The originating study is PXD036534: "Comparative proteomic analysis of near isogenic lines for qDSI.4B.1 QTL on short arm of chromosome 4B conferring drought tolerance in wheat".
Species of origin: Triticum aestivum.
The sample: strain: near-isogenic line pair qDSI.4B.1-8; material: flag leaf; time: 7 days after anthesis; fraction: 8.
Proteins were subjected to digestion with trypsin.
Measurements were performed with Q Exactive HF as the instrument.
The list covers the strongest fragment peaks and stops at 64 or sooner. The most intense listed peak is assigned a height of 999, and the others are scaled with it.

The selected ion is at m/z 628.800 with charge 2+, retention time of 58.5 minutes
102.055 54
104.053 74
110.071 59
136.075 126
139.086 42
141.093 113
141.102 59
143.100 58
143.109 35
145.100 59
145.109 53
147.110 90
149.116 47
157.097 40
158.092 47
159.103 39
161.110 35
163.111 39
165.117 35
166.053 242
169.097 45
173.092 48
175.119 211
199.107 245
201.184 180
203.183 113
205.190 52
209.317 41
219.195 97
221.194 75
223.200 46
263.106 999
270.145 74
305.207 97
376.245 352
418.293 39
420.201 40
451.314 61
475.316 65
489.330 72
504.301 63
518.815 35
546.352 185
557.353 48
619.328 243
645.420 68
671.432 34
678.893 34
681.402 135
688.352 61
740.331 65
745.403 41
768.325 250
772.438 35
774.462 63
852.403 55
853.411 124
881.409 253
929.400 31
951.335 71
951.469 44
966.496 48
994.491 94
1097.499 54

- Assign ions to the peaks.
  y1 = 166.053; y2 = 263.106; b1 = 376.245; b2 = 504.301; b3 = 619.328; b4 = 768.325; b5 = 881.409; b6 = 994.491; y1-CH4SO = 102.055; y2-CH4SO = 199.107; a4 = 740.331; a5 = 853.411; a6 = 966.496; imm. M = 104.053

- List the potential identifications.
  {"(itraq8)-AQDC(mmts)LLPM(ox)": 0.99}

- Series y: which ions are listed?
  y1 and y2.

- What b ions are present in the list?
  b1, b2, b3, b4, b5 and b6.